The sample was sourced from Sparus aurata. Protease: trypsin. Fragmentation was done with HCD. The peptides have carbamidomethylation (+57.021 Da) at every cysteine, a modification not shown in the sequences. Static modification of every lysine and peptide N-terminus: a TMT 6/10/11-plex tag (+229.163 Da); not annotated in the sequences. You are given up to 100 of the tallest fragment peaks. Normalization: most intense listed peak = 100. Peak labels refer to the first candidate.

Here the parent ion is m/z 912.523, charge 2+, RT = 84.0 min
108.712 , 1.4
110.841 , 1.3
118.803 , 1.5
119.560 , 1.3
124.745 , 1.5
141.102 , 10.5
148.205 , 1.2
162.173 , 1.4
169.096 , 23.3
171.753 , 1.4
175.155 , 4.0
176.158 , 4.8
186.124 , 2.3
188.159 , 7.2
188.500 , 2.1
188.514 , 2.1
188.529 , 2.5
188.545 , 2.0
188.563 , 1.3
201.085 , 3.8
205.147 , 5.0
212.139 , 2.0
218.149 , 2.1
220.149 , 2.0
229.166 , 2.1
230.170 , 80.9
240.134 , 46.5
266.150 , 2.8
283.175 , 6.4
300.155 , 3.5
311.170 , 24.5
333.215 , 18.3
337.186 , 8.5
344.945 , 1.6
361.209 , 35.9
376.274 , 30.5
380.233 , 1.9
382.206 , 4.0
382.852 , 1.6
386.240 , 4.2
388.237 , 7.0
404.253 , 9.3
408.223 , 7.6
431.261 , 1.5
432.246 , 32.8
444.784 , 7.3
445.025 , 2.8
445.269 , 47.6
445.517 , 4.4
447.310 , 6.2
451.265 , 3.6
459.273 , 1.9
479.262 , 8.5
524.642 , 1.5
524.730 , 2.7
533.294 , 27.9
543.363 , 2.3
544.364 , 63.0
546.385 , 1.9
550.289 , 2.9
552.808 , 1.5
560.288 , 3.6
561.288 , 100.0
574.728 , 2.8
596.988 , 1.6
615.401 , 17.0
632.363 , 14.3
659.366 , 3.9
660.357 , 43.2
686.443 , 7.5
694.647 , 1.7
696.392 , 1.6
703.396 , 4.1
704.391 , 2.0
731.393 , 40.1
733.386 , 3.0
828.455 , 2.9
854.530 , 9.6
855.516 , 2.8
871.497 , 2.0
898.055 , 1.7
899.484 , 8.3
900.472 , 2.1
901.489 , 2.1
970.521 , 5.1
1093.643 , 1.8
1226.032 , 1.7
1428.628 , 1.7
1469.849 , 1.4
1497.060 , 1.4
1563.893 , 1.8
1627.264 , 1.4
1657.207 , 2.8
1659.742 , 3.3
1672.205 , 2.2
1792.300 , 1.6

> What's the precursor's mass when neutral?
1823.031 Da, the result of (m/z minus 1.00728) times 2.

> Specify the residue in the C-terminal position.
Lysine, K.

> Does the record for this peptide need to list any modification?
No modification to report.

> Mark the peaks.
141.10 (int. AP-CO), 169.10 (int. AP), 201.09 (int. AE), 230.17 (cleaved tag), 240.13 (int. APA), 300.16 (int. AEV), 311.17 (int. APAA), 333.22 (a1+), 337.19 (int. PAAP), 361.21 (b1+), 376.27 (y1+), 404.25 (a2+), 408.22 (int. PAAPA), 432.25 (b2+), 447.31 (y2+), 479.26 (int. PAAPAA), 533.29 (a3+), 544.36 (y3+), 561.29 (b3+), 615.40 (y4+), 632.36 (a4+), 660.36 (b4+), 686.44 (y5+), 703.40 (a5+), 704.39 (a5+ M+1), 731.39 (b5+), 854.53 (y7+), 871.50 (a7+), 899.48 (b7+), 900.47 (b7+ M+1), 901.49 (b7+ M+2), 970.52 (b8+), 1093.64 (y10+)

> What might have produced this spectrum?
MAEVAPAAPAAAPAK (near certain)